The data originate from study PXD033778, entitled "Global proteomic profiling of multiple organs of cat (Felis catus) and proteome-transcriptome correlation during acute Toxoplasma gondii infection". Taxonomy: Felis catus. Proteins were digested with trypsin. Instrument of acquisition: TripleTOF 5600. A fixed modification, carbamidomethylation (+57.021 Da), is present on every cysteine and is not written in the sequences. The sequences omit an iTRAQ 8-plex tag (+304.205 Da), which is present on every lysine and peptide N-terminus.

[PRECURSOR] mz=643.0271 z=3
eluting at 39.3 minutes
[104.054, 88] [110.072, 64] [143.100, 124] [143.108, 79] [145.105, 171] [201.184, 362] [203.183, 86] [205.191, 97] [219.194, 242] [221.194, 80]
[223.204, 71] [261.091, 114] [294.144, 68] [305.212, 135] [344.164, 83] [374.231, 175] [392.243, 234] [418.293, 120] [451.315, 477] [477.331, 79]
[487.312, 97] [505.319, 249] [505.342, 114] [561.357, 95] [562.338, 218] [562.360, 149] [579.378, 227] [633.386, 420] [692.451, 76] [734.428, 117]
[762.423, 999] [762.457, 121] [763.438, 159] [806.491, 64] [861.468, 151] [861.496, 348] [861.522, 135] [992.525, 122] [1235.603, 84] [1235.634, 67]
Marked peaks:
  451.32 y1
  579.38 y2
  692.45 y3
  806.49 y4
  392.24 b1
  505.32 b2
  633.39 b3
  762.42 b4
  861.50 b5
  992.53 b6
  1235.63 b8
  562.36 y2-NH3
  487.31 b2-H2O
  477.33 a2
  734.43 a4
  261.09 internal ME
  104.05 imm M
  305.21 cleaved tag
Proposed peptides:
1) SLQEVMENIQK: 99%
Modifications: only the fixed ones; Mass error: -5.8 ppm; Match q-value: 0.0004; From protein: VLIG-type G domain-containing protein (TTC39B, A0ABI7ZCG3); Position in protein: 151-161; Protein's organism: Felis catus; Observed mass: 1926.059 Da; Stretches of unproven order: none